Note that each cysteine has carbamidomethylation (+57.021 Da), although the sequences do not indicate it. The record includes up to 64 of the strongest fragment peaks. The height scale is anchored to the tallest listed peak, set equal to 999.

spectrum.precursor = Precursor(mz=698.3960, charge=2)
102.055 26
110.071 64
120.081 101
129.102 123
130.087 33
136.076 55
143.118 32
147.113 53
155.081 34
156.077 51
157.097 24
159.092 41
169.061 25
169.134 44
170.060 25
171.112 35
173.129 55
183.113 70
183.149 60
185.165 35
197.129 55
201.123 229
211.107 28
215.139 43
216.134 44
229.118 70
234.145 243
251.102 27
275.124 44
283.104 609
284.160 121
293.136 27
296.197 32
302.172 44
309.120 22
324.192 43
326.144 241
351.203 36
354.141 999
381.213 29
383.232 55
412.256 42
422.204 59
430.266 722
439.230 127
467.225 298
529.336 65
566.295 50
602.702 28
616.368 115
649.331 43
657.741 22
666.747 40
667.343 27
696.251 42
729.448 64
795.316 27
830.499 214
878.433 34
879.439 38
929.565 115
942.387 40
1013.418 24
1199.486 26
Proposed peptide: [Gln->pyro-Glu]-QGNALVTLSVPVSK - 0.99
Formula: C62H106N16O20 | Precursor mass error: +0.4 ppm | Matched intensity: 80% | Cleavages seen: 11 of 13 | Residues the ladder does not order: Q1-G2, P11-V12
Fragment matches: 129.102 y1-H2O; 130.087 y1-NH3; 147.113 y1; 169.061 b2; 169.134 VP-CO internal; 173.129 VT-CO internal; 183.113 VT-H2O internal; 197.129 VP internal; 201.123 VT internal; 215.139 TL internal; 216.134 y2-H2O; 234.145 y2; 283.104 b3; 284.160 SVP internal; 296.197 VPV internal; 302.172 TLS internal; 326.144 a4; 354.141 b4; 383.232 SVPV internal; 412.256 y4-H2O; 430.266 y4; 439.230 a5; 467.225 b5; 529.336 y5; 566.295 b6; 616.368 y6; 649.331 b7-H2O; 667.343 b7; 729.448 y7; 830.499 y8; 929.565 y9

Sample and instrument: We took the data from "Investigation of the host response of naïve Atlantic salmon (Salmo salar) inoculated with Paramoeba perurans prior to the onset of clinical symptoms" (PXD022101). The sample analysed here came from Salmo salar. Sample details: material: blood serum. The enzyme used for digestion was trypsin. Instrument: Q Exactive, HCD.